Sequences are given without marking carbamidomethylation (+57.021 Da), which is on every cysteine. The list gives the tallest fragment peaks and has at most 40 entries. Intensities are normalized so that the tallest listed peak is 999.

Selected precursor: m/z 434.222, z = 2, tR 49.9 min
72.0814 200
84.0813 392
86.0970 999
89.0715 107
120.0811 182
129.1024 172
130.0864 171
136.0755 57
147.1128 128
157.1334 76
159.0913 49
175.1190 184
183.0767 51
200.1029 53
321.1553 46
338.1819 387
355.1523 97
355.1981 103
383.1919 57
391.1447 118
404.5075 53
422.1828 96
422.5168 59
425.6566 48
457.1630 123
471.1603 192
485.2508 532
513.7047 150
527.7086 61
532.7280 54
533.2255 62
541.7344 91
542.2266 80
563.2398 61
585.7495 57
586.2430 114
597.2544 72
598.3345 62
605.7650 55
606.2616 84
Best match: [Gln->pyro-Glu]-QSALYFR
Confidence: medium, 75%
Lower-ranked matches: [Gln->pyro-Glu]-QSALFYR [very low, 15%]
These differ by one swap of neighbours.
Neutral mass: 866.429 Da
Fragment ions, taking the likeliest candidate:
- 175.1190: y1
- 485.2508: y3
- 598.3345: y4
- 383.1919: b4
- 355.1981: a4
- 86.0970: imm L/I
- 120.0811: imm F
- 136.0755: imm Y

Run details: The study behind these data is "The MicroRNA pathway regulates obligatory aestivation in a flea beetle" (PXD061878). Species of origin: Psylliodes chrysocephalus. The sample: material: whole body, adult females (pool of 4). Peptides were generated by digestion with trypsin. Mass spectrometer Q Exactive, fragmentation HCD.